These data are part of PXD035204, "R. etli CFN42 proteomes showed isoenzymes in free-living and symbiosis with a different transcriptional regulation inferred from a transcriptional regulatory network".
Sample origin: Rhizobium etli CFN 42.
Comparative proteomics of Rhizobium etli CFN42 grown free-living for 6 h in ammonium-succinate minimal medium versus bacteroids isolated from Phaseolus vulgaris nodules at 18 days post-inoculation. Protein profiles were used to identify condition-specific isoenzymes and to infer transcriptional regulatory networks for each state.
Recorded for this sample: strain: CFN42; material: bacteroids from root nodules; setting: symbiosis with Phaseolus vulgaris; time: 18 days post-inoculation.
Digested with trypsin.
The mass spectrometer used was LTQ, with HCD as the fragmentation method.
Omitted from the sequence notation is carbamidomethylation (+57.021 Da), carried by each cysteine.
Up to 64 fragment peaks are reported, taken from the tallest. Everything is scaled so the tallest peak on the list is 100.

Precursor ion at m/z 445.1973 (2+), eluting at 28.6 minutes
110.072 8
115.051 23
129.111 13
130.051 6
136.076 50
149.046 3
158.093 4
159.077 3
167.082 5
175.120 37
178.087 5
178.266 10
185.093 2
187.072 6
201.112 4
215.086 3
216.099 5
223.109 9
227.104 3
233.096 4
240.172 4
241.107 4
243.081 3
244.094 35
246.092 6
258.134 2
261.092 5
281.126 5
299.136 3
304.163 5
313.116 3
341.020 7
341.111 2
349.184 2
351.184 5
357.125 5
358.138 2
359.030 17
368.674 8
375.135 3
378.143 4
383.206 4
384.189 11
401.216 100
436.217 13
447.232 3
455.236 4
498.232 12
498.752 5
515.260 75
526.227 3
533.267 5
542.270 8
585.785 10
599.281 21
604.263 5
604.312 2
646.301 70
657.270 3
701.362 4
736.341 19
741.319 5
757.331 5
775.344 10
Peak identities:
y1 +R: 175.120
y2 +E: 304.163
y3 +P: 401.216
y4 +N: 515.260
y4++: 258.134
y5 +M: 646.301
y6 +E: 775.344
b2 +GG: 115.051
b3 +E: 244.094
b4 +M: 375.135
y1-NH3: 158.093
y3-H2O: 383.206
y3-NH3: 384.189
y4-NH3: 498.232
y6-H2O: 757.331
b4-H2O: 357.125
a3: 216.099
internal GE-CO: 159.077
internal GE: 187.072
internal PE: 227.104
internal EM-CO: 233.096
internal EM-H2O: 243.081
internal MN: 246.092
internal EM: 261.092
Possible sequences:
1. GGEMNPER (confidence 0.99)
Elemental formula: C34H56N12O14S
Precursor mass error: +4.6 ppm
Explained intensity: 60%
Backbone bonds with an ion: 6 of 7
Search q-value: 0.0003
From protein: Cobalamin synthesis protein, P47K family (RHE_CH03625, Q2K456)
Residues: 276-283
Protein's organism: Rhizobium etli
Residues whose order the peaks leave open: none